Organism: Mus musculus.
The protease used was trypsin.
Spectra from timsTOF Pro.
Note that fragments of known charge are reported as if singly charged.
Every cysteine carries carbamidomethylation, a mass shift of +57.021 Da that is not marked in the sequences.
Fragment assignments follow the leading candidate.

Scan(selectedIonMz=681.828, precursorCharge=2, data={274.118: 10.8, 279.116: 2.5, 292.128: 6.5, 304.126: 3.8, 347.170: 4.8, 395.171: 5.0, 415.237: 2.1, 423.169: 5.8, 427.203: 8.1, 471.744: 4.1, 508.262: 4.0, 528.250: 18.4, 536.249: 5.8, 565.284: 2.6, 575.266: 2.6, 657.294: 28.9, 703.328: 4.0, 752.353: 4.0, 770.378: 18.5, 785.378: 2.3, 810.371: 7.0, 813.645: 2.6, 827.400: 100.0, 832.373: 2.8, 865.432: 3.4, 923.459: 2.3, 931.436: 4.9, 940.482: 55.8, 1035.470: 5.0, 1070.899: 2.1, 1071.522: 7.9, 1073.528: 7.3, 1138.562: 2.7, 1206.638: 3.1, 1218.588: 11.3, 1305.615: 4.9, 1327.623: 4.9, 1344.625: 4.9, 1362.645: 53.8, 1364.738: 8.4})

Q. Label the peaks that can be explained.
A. [(274.118, "b3-H2O"), (279.116, "internal FM"), (292.128, "b3"), (395.171, "a4"), (415.237, "internal MLGL"), (423.169, "b4"), (427.203, "y3"), (528.250, "y4"), (536.249, "b5"), (575.266, "b6-H2O"), (657.294, "y5"), (770.378, "y6"), (810.371, "y7-NH3"), (827.400, "y7"), (923.459, "y8-NH3"), (940.482, "y8"), (1071.522, "y9"), (1218.588, "y10"), (1305.615, "y11"), (1362.645, "prec")]

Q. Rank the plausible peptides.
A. GSFMLGLETHDR (prob. 0.99)

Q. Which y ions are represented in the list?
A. y3, y4, y5, y6, y7, y8, y9, y10 and y11.